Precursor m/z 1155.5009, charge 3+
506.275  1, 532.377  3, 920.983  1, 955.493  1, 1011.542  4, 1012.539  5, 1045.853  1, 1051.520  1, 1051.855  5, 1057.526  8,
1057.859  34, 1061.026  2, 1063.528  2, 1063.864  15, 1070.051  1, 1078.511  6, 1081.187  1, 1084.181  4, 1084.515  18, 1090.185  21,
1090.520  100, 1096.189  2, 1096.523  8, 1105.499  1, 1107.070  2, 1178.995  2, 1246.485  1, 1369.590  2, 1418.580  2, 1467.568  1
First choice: [TMT6plex]-STAYS[Phospho]ENS[Phospho]DIS[Phospho]NNK[TMT6plex]EDYNSDRK[TMT6plex] (confidence 0.10) or [TMT6plex]-S[Phospho]TAYS[Phospho]ENSDIS[Phospho]NNK[TMT6plex]EDYNSDRK[TMT6plex] (confidence 0.10) or [TMT6plex]-S[Phospho]TAYSENS[Phospho]DIS[Phospho]NNK[TMT6plex]EDYNSDRK[TMT6plex] (confidence 0.10) or [TMT6plex]-ST[Phospho]AYSENS[Phospho]DIS[Phospho]NNK[TMT6plex]EDYNSDRK[TMT6plex] (confidence 0.05)
Positional isomers that this scan does not fully resolve.
Interpreted peaks for the first candidate: 532.377 y(2), 1011.542 y(6), 506.275 y(6)^2+, 920.983 y(11)^2+, 1061.026 y(13)^2+, 955.493 y(12)-H3PO4^2+, 1246.485 b(9)-H3PO4

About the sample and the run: The analysed material came from Plasmodium falciparum 3D7. The proteins had been digested by trypsin. Instrument: Orbitrap Eclipse, CID.